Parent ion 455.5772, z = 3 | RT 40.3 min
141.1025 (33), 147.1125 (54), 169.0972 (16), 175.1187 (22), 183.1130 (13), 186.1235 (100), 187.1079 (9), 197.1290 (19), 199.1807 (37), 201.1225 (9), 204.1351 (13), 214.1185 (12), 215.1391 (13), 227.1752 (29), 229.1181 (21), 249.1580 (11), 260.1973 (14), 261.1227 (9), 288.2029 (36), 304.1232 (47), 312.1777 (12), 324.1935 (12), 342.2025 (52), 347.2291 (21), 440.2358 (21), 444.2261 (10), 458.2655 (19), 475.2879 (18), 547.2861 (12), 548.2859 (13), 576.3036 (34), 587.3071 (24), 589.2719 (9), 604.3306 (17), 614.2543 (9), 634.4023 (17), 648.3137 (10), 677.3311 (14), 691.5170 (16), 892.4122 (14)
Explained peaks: 147.1125 (y1 +K), 260.1973 (y2 +I), 347.2291 (y3 +S), 475.2879 (y4 +Q), 604.3306 (y5 +E), 576.3036 (y9^2), 214.1185 (b2 +NV), 648.3137 (b5 +YRD), 458.2655 (y4-17), 587.3071 (y5-17), 186.1235 (a2), 548.2859 (internal YRDL)
Interpretation: NVYRDLEQSIK - 99%
Modifications: none | Molecular formula: C59H97N17O20 | Calculated monoisotopic mass: 1363.7096 Da | Bond coverage: 7 of 10 | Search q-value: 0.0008 | Source protein: Protein kinase C and casein kinase substrate in neurons 2 (PACSIN2, Q1RMR9) | Organism: Bos taurus

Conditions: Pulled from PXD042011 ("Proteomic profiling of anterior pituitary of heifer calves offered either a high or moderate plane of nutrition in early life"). Derived from Bos taurus. Sample conditions: material: anterior pituitary; time: 21 weeks of age. The peptides come from proteins digested with trypsin. MS instrument: Q Exactive HF | fragmentation: HCD.